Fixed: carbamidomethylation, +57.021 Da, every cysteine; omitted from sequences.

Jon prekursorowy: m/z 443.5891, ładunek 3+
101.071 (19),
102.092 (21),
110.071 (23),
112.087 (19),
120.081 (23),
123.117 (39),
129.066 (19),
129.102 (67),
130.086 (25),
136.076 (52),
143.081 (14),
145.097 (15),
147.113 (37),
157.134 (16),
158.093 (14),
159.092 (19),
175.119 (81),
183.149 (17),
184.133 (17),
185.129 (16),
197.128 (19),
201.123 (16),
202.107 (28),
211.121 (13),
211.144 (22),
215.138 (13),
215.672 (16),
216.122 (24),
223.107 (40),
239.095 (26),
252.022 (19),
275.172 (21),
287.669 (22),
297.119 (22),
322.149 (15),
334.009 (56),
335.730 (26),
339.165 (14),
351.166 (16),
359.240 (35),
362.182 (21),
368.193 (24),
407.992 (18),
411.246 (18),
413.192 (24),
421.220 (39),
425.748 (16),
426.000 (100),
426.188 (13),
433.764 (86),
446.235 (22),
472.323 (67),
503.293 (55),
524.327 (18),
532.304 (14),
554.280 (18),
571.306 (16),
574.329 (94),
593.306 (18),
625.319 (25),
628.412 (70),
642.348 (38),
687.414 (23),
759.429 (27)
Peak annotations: no ion series assigned
Ranked matches: none found
Measured neutral mass: 1327.745 Da

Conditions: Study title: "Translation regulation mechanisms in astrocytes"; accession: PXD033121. The origin of the sample is Mus musculus. For digestion, trypsin was used. Instrument and fragmentation method: Q Exactive HF, HCD.